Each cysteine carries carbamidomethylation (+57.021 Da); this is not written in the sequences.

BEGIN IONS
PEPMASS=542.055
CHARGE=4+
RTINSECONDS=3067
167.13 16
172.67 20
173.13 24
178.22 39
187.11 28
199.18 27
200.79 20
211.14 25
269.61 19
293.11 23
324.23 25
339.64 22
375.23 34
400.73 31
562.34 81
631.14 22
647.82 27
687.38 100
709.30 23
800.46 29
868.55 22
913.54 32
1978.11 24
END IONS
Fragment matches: y6 687.38; y7 +L 800.46; y7++ 400.73; y8 +I 913.54; y10++ +PI 562.34; y10+++ 375.23; internal PI 211.14; internal YE 293.11; internal PII 324.23
ID: LKDVFFYEPIILPEKASR, toss-up
Neutral mass: 2164.191 Da

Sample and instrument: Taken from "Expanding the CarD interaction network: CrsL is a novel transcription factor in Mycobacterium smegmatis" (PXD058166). The sample material stems from Mycolicibacterium smegmatis. Sample details: material: cells; genotype: CarD-FLAG; treatment: anhydrotetracycline induction; dose: 1 ng/mL anhydrotetracycline; time: exponential phase (6 h); medium: Middlebrook 7H9 with 0.2% glycerol and 0.05% Tween 80; extract: anti-FLAG immunoprecipitation eluate. Protease used: trypsin. Instrument and fragmentation method: Orbitrap Fusion Lumos, HCD.